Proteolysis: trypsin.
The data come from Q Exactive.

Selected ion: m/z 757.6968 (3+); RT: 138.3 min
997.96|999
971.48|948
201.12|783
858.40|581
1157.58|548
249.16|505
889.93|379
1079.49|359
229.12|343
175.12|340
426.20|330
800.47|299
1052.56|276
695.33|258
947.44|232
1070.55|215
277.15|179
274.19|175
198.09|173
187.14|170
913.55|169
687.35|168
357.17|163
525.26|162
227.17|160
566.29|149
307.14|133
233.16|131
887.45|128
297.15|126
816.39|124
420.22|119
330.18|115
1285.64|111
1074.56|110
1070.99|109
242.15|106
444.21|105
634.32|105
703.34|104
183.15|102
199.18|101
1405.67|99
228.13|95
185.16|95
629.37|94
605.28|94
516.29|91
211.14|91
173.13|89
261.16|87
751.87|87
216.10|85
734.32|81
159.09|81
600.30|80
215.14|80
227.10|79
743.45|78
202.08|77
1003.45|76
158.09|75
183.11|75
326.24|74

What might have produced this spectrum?
IYTDFEEIRQEIEAETER [near certain]

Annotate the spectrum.
y1+ (175.12); y5+ (605.28); y6+ (734.32); y11++ (687.35); y12++ (751.87); y13++ (816.39); y14++ (889.93); y15++ (947.44); y16++ (997.96); y17++ (1079.49); b2+ (277.15); y1-NH3+ (158.09); y17-NH3++ (1070.99); a2+ (249.16)

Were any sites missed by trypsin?
The chain stayed uncut after R9, which makes 1.

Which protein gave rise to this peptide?
Dynamin-1-like protein (DNM1L, A0A671VEB2), residues 109 to 126.

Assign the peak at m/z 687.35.
For m/z 687.35, the assignment is y11++: the last 11 residues (IRQEIEAETER), charge 2+.